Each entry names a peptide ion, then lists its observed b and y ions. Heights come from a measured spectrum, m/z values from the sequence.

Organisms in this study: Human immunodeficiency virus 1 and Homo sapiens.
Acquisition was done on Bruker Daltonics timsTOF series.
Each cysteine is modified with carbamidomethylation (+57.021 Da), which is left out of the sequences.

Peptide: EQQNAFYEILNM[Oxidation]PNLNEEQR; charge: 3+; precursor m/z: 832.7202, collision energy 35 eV
303.178:359 [y2] | 386.167:337 [b3]
432.220:494 [y3] | 500.210:505 [b4]
500.246:707 [y8^2] | 561.263:809 [y4]
571.247:539 [b5] | 573.764:326 [y9^2]
630.786:539 [y10^2] | 675.306:494 [y5]
687.328:999 [y11^2] | 718.315:988 [b6]
743.870:640 [y12^2] | 788.390:494 [y6]
808.391:651 [y13^2] | 881.379:427 [b7]
889.923:562 [y14^2] | 902.433:393 [y7]
999.485:696 [y8] | 1010.421:415 [b8]
1123.505:393 [b9] | 1146.521:258 [y9]
1236.589:539 [b10] | 1260.564:326 [y10]
1350.632:371 [b11]

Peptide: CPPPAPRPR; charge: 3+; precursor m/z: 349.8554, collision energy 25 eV
263.166:999 [y4^2] | 272.172:569 [y2]
347.211:611 [y6^2] | 395.738:805 [y7^2]
428.273:458 [y3] | 444.264:541 [y8^2]
525.326:638 [y4] | 693.415:430 [y6]
790.468:430 [y7]

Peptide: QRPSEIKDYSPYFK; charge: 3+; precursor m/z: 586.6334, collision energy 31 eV
285.167:215 [b2] | 294.181:483 [y2]
457.245:248 [y3] | 460.213:294 [y7^2]
469.252:490 [b4] | 477.754:516 [b8^2]
524.261:379 [y8^2] | 554.297:222 [y4]
559.285:255 [b9^2] | 580.803:424 [y9^2]
598.294:999 [b5] | 602.801:281 [b10^2]
641.329:235 [y5] | 651.328:215 [b11^2]
711.378:614 [b6] | 732.859:294 [b12^2]
737.367:294 [y12^2] | 804.393:229 [y6]
806.394:215 [b13^2] | 815.417:176 [y13^2]
839.473:189 [b7] | 919.420:516 [y7]
954.500:320 [b8] | 1047.515:215 [y8]
1204.596:209 [b10]

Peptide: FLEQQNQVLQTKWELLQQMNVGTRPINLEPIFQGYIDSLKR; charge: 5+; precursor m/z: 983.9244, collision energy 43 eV
390.202:543 [b3] | 476.267:524 [y8^2]
518.261:446 [b4] | 540.296:543 [y9^2]
613.830:621 [y10^2] | 618.357:495 [y5]
646.320:485 [b5] | 670.372:562 [y11^2]
718.898:999 [y12^2] | 731.441:601 [y6]
760.362:378 [b6] | 888.421:271 [b7]
894.504:398 [y7] | 943.494:417 [b15^2]
951.526:553 [y8] | 953.525:359 [y16^2]
987.489:359 [b8] | 1000.036:378 [b16^2]
1079.584:320 [y9] | 1100.573:727 [b9]
1226.653:495 [y10] | 1265.693:310 [y22^2]
1300.171:340 [b21^2] | 1436.790:281 [y12]

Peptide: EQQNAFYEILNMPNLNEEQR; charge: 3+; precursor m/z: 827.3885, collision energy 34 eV
303.178:199 [y2] | 386.167:199 [b3]
432.220:208 [y3] | 500.246:999 [y8^2]
561.263:290 [y4] | 565.767:225 [y9^2]
571.247:342 [b5] | 622.788:173 [y10^2]
675.306:182 [y5] | 679.330:316 [y11^2]
718.315:229 [b6] | 735.872:190 [y12^2]
788.390:195 [y6] | 800.393:272 [y13^2]
881.379:169 [b7] | 902.433:298 [y7]
999.485:869 [y8] | 1010.421:316 [b8]
1123.505:316 [b9] | 1130.526:380 [y9]
1236.589:173 [b10] | 1244.569:398 [y10]
1350.632:125 [b11] | 1357.653:182 [y11]

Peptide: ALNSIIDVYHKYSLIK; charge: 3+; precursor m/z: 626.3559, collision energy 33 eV
260.197:554 [y2] | 386.203:336 [b4]
460.313:527 [y4] | 526.300:999 [y8^2]
575.835:263 [y9^2] | 623.376:400 [y5]
633.348:454 [y10^2] | 689.890:645 [y11^2]
746.432:836 [y12^2] | 751.471:400 [y6]
752.893:381 [b13^2] | 789.948:400 [y13^2]
846.970:690 [y14^2] | 888.530:281 [y7]
903.512:263 [y15^2] | 1051.594:272 [y8]
1150.662:300 [y9] | 1265.689:354 [y10]
1378.773:381 [y11]

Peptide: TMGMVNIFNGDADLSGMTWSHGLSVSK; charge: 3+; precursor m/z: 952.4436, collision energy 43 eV
233.095:633 [b2] | 290.117:416 [b3]
420.245:350 [y4] | 421.157:241 [b4]
500.764:500 [y9^2] | 520.226:549 [b5]
551.288:275 [y10^2] | 590.351:500 [y6]
634.269:291 [b6] | 645.319:358 [y12^2]
688.835:275 [y13^2] | 727.410:816 [y7]
745.377:308 [y14^2] | 747.353:350 [b7]
802.891:366 [y15^2] | 814.442:300 [y8]
838.409:733 [y16^2] | 895.923:375 [y17^2]
924.433:641 [y18^2] | 981.455:999 [y19^2]
1000.521:341 [y9] | 1054.989:366 [y20^2]
1101.569:275 [y10] | 1111.531:400 [y21^2]
1168.552:366 [y22^2] | 1218.087:275 [y23^2]
1232.609:250 [y11] | 1283.607:375 [y24^2]
1289.631:216 [y12] | 1312.118:583 [y25^2]
1366.577:341 [b13] | 1377.638:275 [y26^2]
1604.774:258 [y15]

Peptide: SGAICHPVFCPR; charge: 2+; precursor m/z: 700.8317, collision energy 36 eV
216.098:111 [b3] | 272.172:91 [y2]
329.182:106 [b4] | 432.202:310 [y3]
489.213:137 [b5] | 579.271:226 [y4]
626.271:197 [b6] | 678.339:179 [y5]
775.392:999 [y6] | 822.393:168 [b8]
912.451:250 [y7] | 969.461:93 [b9]
1072.482:122 [y8] | 1185.566:97 [y9]
1226.545:109 [b11]

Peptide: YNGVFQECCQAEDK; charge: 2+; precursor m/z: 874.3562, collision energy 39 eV
262.140:438 [y2] | 278.114:280 [b2]
335.135:315 [b3] | 391.182:883 [y3]
434.203:212 [b4] | 462.219:410 [y4]
581.272:233 [b5] | 590.278:410 [y5]
709.330:999 [b6] | 750.309:164 [y6]
838.373:246 [b7] | 910.339:212 [y7]
998.404:240 [b8] | 1039.382:410 [y8]
1158.434:226 [b9] | 1167.441:246 [y9]
1314.509:445 [y10] | 1413.577:226 [y11]
1470.599:205 [y12]